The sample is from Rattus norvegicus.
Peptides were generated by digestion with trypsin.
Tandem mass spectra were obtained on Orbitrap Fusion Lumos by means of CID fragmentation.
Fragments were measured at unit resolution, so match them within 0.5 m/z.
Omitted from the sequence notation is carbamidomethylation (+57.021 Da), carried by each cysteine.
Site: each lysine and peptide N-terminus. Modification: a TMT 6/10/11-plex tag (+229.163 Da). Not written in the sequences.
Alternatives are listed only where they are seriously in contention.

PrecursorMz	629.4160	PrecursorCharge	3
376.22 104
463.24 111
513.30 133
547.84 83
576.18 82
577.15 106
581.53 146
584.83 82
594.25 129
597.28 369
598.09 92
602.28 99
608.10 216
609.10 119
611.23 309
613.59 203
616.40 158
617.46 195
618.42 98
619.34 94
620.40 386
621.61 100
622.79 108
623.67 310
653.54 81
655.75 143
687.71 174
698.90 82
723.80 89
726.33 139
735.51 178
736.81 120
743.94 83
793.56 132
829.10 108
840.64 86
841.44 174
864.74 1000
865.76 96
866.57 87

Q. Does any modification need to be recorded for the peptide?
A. Negative.

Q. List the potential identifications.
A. ALVLVNNKISK
P(correct): 0.99

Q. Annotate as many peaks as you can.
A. 376.22: y1, 463.24: y2, 513.30: b3, 576.18: y3, 581.53: y6 2+, 623.67: precursor-H2O 3+, 687.71: y8 2+, 793.56: y10 2+

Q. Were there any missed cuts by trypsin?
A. 1 missed: after K8.